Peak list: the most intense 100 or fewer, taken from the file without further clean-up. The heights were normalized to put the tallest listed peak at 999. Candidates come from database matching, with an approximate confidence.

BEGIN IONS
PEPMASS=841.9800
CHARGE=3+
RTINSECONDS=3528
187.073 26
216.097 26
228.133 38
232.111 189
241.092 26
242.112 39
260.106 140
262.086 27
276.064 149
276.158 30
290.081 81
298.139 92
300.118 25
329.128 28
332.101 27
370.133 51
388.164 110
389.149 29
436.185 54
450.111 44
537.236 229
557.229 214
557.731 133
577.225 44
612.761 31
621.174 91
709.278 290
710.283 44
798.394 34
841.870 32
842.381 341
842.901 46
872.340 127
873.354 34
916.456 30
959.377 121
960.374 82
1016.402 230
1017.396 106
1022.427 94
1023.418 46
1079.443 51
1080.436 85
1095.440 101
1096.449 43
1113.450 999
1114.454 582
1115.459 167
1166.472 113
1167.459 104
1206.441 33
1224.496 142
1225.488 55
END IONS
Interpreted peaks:
  228.133 VQ internal
  232.111 C(cam)V-CO internal
  242.112 PGS internal
  260.106 C(cam)V internal
  262.086 TC(cam) internal
  276.158 y2
  290.081 C(cam)E internal
  332.101 b3
  388.164 C(cam)VQ internal
  436.185 y3
  450.111 C(cam)EC(cam) internal
  537.236 y4
  557.229 y10²⁺
  557.731 y10²⁺ 13C
  577.225 PGSYGD internal
  621.174 b5
  709.278 y6
  710.283 y6 13C
  872.340 y7
  959.377 y8
  960.374 y8 13C
  1016.402 y9
  1095.440 y10-H2O
  1096.449 y10-H2O 13C
  1113.450 y10
  1114.454 y10 13C
  1115.459 y10 13C2
  1224.496 y11-NH3
Assignment: GNC(cam)EC(cam)GSC(cam)VC(cam)VQPGSYGDTC(cam)EK - fairly high
Mods: carbamidomethylation on C3, carbamidomethylation on C5, carbamidomethylation on C8, carbamidomethylation on C10 and carbamidomethylation on C20
Theoretical neutral mass: 2522.9229 Da
Explained intensity: 72%
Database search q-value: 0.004
Measured neutral mass: 2522.918 Da

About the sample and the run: The specimen is from Mus musculus. Sample details: material: inferior vena cava tissue; time: postoperative day 7. The digestion used trypsin. The measurements were made on Q Exactive HF.